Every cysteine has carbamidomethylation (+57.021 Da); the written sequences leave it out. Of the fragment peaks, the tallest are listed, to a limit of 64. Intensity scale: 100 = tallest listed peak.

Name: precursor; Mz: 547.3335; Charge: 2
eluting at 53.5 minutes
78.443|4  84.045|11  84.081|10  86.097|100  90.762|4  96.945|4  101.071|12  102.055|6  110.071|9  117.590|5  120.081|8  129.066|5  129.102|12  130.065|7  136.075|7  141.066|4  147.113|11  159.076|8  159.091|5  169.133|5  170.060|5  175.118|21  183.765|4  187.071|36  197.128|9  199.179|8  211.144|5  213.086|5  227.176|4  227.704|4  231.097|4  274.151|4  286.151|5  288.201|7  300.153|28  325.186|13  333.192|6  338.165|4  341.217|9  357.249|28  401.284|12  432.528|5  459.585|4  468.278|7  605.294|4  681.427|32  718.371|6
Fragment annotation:
147.11 → y(1) +K
357.25 → y(3) +PL
681.43 → y(6) +PVQ
341.22 → y(6)++
187.07 → b(2) +GE
300.15 → b(3) +L
129.10 → y(1)-H2O
468.28 → y(4)-NH3
159.08 → a(2)
169.13 → internal PV-CO
197.13 → internal PV
199.18 → internal LL-CO
211.14 → internal LP
227.18 → internal LL
325.19 → internal PVQ
84.05 → imm. E-H2O
84.08 → imm. K-NH3
86.10 → imm. L/I
101.07 → imm. Q
102.06 → imm. E
Ranked matches: {"GELLPVQPLK": "98%"}
Elemental formula: C51H88N12O14 | Calculated monoisotopic mass: 1092.6543 Da | Precursor error: -1.7 ppm | Bonds covered: 5 of 9 | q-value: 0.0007 | Protein: Small ribosomal subunit protein uS3 (rpsC, A0A0K2G9M2) | Taxon: Nitrospira moscoviensis | Stretches of unproven order: G1-E2, P5-Q7, P8-L9

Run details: Biological source: Nitrospira moscoviensis. Conditions of this sample: run type: fraction series; strain: M-1; genome: NZ_CP011801.1; material: cells; medium: NOB mineral salts medium with nitrite; setting: membrane bioreactor, steady state; extract: soluble protein fraction, high pH reversed-phase fractionated; fraction: high pH fraction 8. The digest was prepared with trypsin. The measurements were made on Q Exactive.